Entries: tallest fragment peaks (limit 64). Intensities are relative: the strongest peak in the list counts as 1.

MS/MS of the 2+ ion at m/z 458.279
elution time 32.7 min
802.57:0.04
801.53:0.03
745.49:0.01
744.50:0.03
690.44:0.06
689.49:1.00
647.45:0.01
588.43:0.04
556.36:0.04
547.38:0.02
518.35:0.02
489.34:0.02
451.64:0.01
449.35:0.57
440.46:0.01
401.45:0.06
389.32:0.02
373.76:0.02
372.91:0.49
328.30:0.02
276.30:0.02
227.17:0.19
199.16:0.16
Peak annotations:
y2 276.30
y5 588.43
y6 689.49
y7 802.57
b2 227.17
b3 328.30
a2 199.16
precursor-H2O 2+ 449.35
y6 iso1 690.44
Potential peptides:
1. IITVNVEK (99%)
Formula: C41H74N10O13
Theoretical neutral mass: 914.5437 Da
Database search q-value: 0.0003
Protein: 30S ribosomal protein S1 (rpsA, Q18AI4)
Position in protein: 116-123
Neutral mass: 914.543 Da
Order not fixed by the main ion series: V4-V6, E7-K8

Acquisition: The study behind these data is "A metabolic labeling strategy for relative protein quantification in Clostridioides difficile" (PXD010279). Source organism: Clostridioides difficile 630. Sample details: strain: 630Δerm; material: cells; extract: cytosolic protein fraction; medium: brain heart infusion (BHI) complex medium; time: late exponential phase; internal standard: 15N-labelled cells grown on 15N-CDCM. Digestion protease: trypsin. Run on LTQ Orbitrap Velos, fragmented with CID. Fragment masses are of low resolution, good to about 0.5 m/z.